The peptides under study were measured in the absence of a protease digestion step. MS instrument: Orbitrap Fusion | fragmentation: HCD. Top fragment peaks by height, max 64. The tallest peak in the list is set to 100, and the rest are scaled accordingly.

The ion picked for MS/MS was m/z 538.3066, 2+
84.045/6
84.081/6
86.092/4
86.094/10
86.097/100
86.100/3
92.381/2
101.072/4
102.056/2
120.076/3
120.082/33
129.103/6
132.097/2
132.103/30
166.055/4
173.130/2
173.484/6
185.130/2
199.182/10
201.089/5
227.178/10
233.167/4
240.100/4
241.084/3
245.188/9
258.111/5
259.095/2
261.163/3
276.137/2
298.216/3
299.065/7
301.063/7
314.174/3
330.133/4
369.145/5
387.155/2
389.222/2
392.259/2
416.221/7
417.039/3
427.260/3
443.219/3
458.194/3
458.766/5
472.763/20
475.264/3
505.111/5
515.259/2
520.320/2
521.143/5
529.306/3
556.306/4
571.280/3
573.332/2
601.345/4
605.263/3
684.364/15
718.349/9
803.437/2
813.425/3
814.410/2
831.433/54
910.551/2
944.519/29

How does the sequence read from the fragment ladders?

The 2+ precursor ion, m/z 538.3066, has neutral mass 1074.599 Da.

Stepping through the y ions from the C-terminus, beginning from water plus a proton (19.018):
y1 132.103: +113.085 = L/I
y2 245.188: +113.085 = L/I
y3 392.259: +147.071 = F
y4 520.320: +128.061 = Q
Beyond the last y ion, up to the whole peptide (MH+): 555.29 = a gap, not read here

Reading from the N-terminal end, the b series starts at a proton (1.007):
b2 227.178: +226.171 = a mass that would fit L/I + L/I
b3 298.216: +71.038 = A
b4 427.260: +129.044 = E
b5 556.306: +129.046 = E
b6 684.364: +128.058 = Q
b7 831.433: +147.069 = F
b8 944.519: +113.086 = L/I
What remains between the final b ion and the whole peptide (MH+, less water)? 113.08 = L/I

Putting the steps together: <226.171>AEEQFLL. This is not a full sequence. Read L as L or I.

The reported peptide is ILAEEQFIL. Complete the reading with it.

IL accounts for the 226.171 gap (calc. 226.168).
Total: 1074.596 Da calculated, 1074.599 Da from the precursor.

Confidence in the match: 99%
Fragment assignments: 132.103 [y1] | 245.188 [y2] | 392.259 [y3] | 520.320 [y4] | 227.178 [b2] | 298.216 [b3] | 427.260 [b4] | 556.306 [b5] | 684.364 [b6] | 831.433 [b7] | 944.519 [b8] | 813.425 [b7-H2O] | 814.410 [b7-NH3] | 199.182 [a2] | 803.437 [a7] | 529.306 [precursor-H2O²⁺] | 185.130 [int. LA] | 201.089 [int. AE] | 233.167 [int. FI-CO] | 240.100 [int. EQ-H2O] | 241.084 [int. EE-H2O] | 258.111 [int. EQ] | 259.095 [int. EE] | 261.163 [int. FI] | 276.137 [int. QF] | 314.174 [int. LAE] | 330.133 [int. AEE] | 369.145 [int. EEQ-H2O] | 387.155 [int. EEQ] | 389.222 [int. QFI] | 443.219 [int. LAEE] | 458.194 [int. AEEQ] | 84.045 [E-H2O immonium] | 86.097 [L/I immonium] | 101.072 [Q immonium] | 102.056 [E immonium] | 120.082 [F immonium]